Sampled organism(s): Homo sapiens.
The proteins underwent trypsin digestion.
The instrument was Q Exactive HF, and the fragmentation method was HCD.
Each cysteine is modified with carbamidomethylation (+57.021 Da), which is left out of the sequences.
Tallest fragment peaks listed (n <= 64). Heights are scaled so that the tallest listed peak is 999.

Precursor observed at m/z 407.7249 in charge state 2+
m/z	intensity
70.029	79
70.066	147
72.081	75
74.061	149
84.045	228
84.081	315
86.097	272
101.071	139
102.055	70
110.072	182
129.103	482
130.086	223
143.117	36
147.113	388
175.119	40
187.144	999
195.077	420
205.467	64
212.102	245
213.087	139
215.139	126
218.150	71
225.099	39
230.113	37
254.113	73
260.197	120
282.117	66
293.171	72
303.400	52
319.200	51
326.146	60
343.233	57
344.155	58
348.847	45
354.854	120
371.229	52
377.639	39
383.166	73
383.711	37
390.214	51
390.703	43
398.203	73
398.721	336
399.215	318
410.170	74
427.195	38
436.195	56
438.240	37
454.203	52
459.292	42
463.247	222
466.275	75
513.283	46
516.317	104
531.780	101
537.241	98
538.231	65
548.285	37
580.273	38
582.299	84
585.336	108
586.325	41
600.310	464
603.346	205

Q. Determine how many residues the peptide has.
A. Residues: 8.

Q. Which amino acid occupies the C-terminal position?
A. Lysine [K].

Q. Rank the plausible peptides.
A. TLSGHTAK - 99%

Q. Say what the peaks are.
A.
- 74.06: a1
- 84.08: Imm-K-NH3
- 86.10: Imm-L/I
- 110.07: Imm-H
- 129.10: y1-H2O
- 130.09: y1-NH3
- 147.11: y1
- 187.14: a2
- 215.14: b2
- 218.15: y2
- 282.12: int. SGH
- 319.20: y3
- 383.17: int. SGHT
- 398.72: prec-H2O++
- 399.22: prec-NH3++
- 513.28: y5
- 582.30: y6-H2O
- 600.31: y6

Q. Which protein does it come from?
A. Gem-associated protein 5 (GEMIN5, Q8TEQ6), residues 634 to 641.

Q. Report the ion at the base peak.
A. m/z 187.144 is identified as a2, representing the first 2 residues (TL), charge 1+, minus CO.